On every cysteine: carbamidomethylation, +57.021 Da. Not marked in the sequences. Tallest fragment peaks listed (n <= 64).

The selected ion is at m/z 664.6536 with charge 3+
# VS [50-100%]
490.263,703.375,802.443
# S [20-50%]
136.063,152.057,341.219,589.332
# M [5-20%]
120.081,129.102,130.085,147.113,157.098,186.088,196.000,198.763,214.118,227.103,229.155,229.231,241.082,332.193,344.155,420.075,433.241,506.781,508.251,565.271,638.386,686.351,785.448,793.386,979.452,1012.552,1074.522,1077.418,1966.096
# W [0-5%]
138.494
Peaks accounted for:
mz,ion
703.375,y_7
490.263,y_5
802.443,y_8
589.332,y_6
979.452,b_12-H3PO4
686.351,y_7-NH3
1077.418,b_12
793.386,b_10-H3PO4
332.193,y_3
433.241,y_4
214.118,internal VN
147.113,y_1
565.271,b_8-H3PO4
129.102,y_1-H2O
508.251,b_7-H3PO4
344.155,internal GTGQ
186.088,b_3
157.098,internal VG
130.085,y_1-NH3
Proposed sequence: GAGGS[Phospho]PVGVEEGLVNVGTGQK (confidence 99%)
Molecular formula: C80H135N24O33P; Calculated mass: 1990.9361 Da; Backbone bonds with an ion: 9 of 20; Organism: Homo sapiens; Neutral mass: 1990.939 Da; Order taken from the database: G1-G3, G4-G12, G19-Q20

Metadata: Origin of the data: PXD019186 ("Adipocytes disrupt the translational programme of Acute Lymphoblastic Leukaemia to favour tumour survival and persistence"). Biological source: Homo sapiens. Sample conditions: strain: Nalm-6; material: leukaemia cells isolated from co-culture; health: acute lymphoblastic leukaemia; medium: RPMI 1640 with 10% FBS; extract: phosphopeptides (TiO2 enrichment). Protease for the digest: trypsin. MS used: Q Exactive.